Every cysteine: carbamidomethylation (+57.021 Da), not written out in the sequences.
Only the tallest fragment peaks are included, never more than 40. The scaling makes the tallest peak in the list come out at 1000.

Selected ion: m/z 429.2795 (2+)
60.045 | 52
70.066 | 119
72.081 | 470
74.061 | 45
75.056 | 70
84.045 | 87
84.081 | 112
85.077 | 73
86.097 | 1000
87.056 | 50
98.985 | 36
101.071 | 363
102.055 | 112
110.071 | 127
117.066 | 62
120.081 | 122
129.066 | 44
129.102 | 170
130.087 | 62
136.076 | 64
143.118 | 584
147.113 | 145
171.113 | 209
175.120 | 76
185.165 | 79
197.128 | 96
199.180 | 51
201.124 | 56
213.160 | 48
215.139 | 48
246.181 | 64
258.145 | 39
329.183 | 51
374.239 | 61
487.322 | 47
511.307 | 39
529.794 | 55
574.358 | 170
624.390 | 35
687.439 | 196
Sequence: AVLSIGAVK 99%
Matched intensity: 75%; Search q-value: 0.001; From protein: Chorismate synthase (aroC, B0MBX7); Position in protein: 234-242; Organism: Anaerostipes caccae; Measured neutral mass: 856.544 Da; Order taken from the database: A1-V2, G6-A7
Marked peaks:
ion	m/z
imm S	60.045
imm V	72.081
imm K-NH3	84.081
imm L/I	86.097
internal-GA-CO	101.071
internal-GA	129.066
y1-H2O	129.102
y1-NH3	130.087
a2	143.118
y1	147.113
b2	171.113
internal-VL-CO	185.165
internal-LS	201.124
internal-VL	213.160
y2	246.181
internal-SIG	258.145
internal-SIGA	329.183
y4	374.239
y5	487.322
y6	574.358
y7	687.439

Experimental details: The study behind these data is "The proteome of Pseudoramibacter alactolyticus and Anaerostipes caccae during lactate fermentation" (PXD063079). The study covers Anaerostipes caccae and Pseudoramibacter alactolyticus. Sample conditions: material: cells; time: mid-exponential phase. Proteolysis was carried out with trypsin. Instrument used: Q Exactive. Fragmentation used: HCD.